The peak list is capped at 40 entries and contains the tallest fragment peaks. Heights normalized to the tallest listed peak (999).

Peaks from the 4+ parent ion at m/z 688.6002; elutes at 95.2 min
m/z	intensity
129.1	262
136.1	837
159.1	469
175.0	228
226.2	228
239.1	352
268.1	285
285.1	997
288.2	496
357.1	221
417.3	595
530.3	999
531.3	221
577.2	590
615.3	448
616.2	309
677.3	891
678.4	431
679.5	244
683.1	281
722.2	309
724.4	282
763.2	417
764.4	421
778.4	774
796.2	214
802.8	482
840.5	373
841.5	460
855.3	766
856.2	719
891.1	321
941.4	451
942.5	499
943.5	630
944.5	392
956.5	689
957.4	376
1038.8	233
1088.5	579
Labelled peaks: 175.0 [y1 +R]; 288.2 [y2 +L]; 417.3 [y3 +E]; 530.3 [y4 +L]; 677.3 [y5 +F]; 840.5 [y6 +Y]; 943.5 [y7 +C]; 615.3 [b5]; 357.1 [b6++ +P]; 941.4 [b8 +DN]; 1088.5 [b9 +F]; 722.2 [b12++ +PKE]; 778.4 [b13++ +I]; 855.3 [b15++ +PG]; 956.5 [b17++ +VC]; 226.2 [b2-H2O]; 136.1 [imm. Y]; 531.3 [y4 isotope]; 678.4 [y5 isotope]; 944.5 [y7 isotope]
Proposed peptide: SREELPDNFPKEIPGVCYFLELR
Probability: 99%
Modifications: none; Chemical formula: C125H191N31O37S; Calculated mass: 2750.3738 Da; Bonds covered: 14 of 22; Protein: Guanylate cyclase soluble subunit alpha-2 (Gucy1a2, F8VQK3); Location: 676-698; Species: Mus musculus

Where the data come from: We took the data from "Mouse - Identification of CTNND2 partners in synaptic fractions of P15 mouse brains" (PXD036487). The sample originates from Mus musculus. The sample: strain: Swiss; material: brain synaptic membrane fraction; time: postnatal day 15. Digestion of the proteins employed trypsin. Acquisition: HCD on Orbitrap Fusion. Fragments were measured at unit resolution, so match them within 0.5 m/z.